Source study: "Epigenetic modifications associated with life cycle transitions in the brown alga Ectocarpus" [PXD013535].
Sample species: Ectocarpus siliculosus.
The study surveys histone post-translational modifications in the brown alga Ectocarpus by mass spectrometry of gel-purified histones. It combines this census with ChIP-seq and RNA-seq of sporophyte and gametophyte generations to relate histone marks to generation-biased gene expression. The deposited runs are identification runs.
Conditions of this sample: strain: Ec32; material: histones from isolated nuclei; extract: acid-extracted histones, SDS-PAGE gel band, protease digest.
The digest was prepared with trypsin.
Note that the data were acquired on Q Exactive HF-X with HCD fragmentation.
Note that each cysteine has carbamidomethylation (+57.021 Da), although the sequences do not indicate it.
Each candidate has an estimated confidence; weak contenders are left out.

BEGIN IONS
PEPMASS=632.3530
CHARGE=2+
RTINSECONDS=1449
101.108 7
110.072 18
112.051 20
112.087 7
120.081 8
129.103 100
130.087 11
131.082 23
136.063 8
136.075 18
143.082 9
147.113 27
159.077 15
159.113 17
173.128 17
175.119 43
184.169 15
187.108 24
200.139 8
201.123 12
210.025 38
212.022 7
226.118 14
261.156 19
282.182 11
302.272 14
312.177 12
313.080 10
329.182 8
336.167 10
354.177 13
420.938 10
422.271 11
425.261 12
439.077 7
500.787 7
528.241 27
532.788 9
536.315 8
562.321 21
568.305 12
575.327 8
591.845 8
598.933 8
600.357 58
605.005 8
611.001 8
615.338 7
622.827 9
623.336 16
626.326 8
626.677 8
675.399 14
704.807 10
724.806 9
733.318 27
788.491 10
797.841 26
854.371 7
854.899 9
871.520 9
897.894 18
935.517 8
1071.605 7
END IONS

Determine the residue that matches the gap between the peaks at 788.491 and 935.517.
gap=147.026; residue=methionine (M) with oxidation; residue mass=147.035

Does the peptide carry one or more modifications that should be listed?
Yes, the peptide is modified: oxidation on M4.

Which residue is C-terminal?
Arginine, i.e. R.

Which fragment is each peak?
175.12 [y1 +R], 312.18 [y2 +H], 425.26 [y3 +L], 562.32 [y4 +H], 675.40 [y5 +L], 788.49 [y6 +I], 935.52 [y7 +M(ox)], 532.79 [y8(2+) +E], 568.31 [y9(2+) +A], 200.14 [b2 +KA], 329.18 [b3 +E], 871.52 [y7-CH4SO], 500.79 [y8-CH4SO(2+)], 1071.61 [y9-CH4SO], 101.11 [a1], 600.36 [parent-CH4SO(2+)], 110.07 [imm(H)], 112.09 [imm(R-NH3)]

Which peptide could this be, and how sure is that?
- KAEM(ox)ILHLHR 0.99

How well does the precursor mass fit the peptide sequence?
The computed m/z is 632.3532; the error is therefore -0.2 ppm.

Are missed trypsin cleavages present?
No cut occurred after K1, so the count is 1.

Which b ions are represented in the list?
b2 and b3.